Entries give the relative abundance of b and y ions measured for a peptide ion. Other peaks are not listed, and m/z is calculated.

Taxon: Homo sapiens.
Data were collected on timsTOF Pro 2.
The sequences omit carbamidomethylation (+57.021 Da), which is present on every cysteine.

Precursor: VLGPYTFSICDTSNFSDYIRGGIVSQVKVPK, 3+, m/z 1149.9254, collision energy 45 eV
530.30   650 <b_5>
631.34   331 <b_6>
634.40   731 <y_12(2+)>
778.41   462 <b_7>
865.45   1000 <b_8>
884.56   600 <y_8>
1138.56   206 <b_10>
1235.62   675 <y_22(2+)>
1292.17   469 <y_23(2+)>
1335.68   494 <y_24(2+)>
1409.22   344 <y_25(2+)>
1459.74   631 <y_26(2+)>
1541.27   294 <y_27(2+)>

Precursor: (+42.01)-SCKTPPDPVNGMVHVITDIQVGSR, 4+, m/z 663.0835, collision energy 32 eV
494.77   1000 <y_9(2+)>
512.74   898 <b_9(2+)>
662.37   774 <y_12(2+)>
663.79   715 <b_12(2+)>
713.33   643 <b_6>
727.89   453 <y_13(2+)>
756.40   489 <y_14(2+)>
831.39   825 <b_15(2+)>
988.54   358 <y_9>
1116.58   453 <y_21(2+)>

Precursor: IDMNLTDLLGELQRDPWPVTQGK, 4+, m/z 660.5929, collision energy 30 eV
315.18   812 <y_6(2+)>
433.24   522 <y_4>
532.31   579 <y_5>
629.36   780 <y_6>
712.89   434 <y_12(2+)>
803.36   623 <b_7>
805.92   1000 <y_14(2+)>
806.92   560 <b_14(2+)>
1086.55   560 <b_10>

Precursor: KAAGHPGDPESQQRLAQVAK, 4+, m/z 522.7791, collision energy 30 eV
310.17   79 <b_7(2+)>
317.22   493 <y_3>
328.20   352 <b_4>
367.68   309 <b_8(2+)>
393.25   409 <y_7(2+)>
445.28   268 <y_4>
457.28   369 <y_8(2+)>
465.26   1000 <b_5>
480.73   295 <b_10(2+)>
516.31   149 <y_5>
562.31   182 <b_6>
564.83   624 <y_10(2+)>
588.28   73 <b_12(2+)>
619.33   303 <b_7>
629.35   377 <y_11(2+)>
629.40   206 <y_6>
677.88   624 <y_12(2+)>
734.36   233 <b_8>
735.39   385 <y_13(2+)>
763.90   593 <y_14(2+)>
786.90   266 <b_15(2+)>
812.43   575 <y_15(2+)>
822.42   496 <b_16(2+)>
880.96   442 <y_16(2+)>
886.45   420 <b_17(2+)>
913.56   198 <y_8>
960.45   211 <b_10>
1041.62   230 <y_9>
1128.65   255 <y_10>
1257.69   184 <y_11>
1354.74   241 <y_12>

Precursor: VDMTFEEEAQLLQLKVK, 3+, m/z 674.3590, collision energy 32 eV
246.18   522 <y_2>
447.19   744 <b_4>
487.36   435 <y_4>
594.26   469 <b_5>
615.42   348 <y_5>
728.50   535 <y_6>
787.94   469 <y_13(2+)>
838.47   443 <y_14(2+)>
841.59   196 <y_7>
903.99   1000 <y_15(2+)>
937.98   609 <b_16(2+)>
961.50   217 <y_16(2+)>
969.65   344 <y_8>
981.39   143 <b_8>

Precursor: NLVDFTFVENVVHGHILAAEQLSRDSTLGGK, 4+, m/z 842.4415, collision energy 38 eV
228.13   412 <b_2>
261.16   327 <y_3>
327.20   1000 <b_3>
442.23   163 <b_4>
562.32   206 <y_6>
589.30   272 <b_5>
645.84   381 <y_12(2+)>
677.35   272 <y_7>
690.35   311 <b_6>
773.42   385 <y_15(2+)>
829.96   261 <y_16(2+)>
837.41   331 <b_7>
911.47   494 <b_16(2+)>
920.48   206 <y_9>
927.00   300 <y_18(2+)>
936.48   319 <b_8>
968.01   366 <b_17(2+)>
995.53   471 <y_19(2+)>
1039.05   105 <b_19(2+)>
1045.06   494 <y_20(2+)>
1065.53   479 <b_9>
1094.60   222 <y_21(2+)>
1151.62   183 <y_22(2+)>
1179.57   405 <b_10>
1216.14   350 <y_23(2+)>
1265.67   479 <y_24(2+)>
1267.66   272 <b_23(2+)>
1278.64   486 <b_11>
1339.21   416 <y_25(2+)>
1389.73   557 <y_26(2+)>
1520.78   401 <y_28(2+)>

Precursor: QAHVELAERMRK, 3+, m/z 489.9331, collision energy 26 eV
295.68   888 <y_4(2+)>
337.16   1000 <b_3>
434.25   618 <y_3>
452.26   917 <y_7(2+)>
516.78   612 <y_8(2+)>
566.32   859 <y_9(2+)>
590.36   670 <y_4>
634.85   418 <y_10(2+)>
661.34   765 <b_11(2+)>
670.37   453 <y_11(2+)>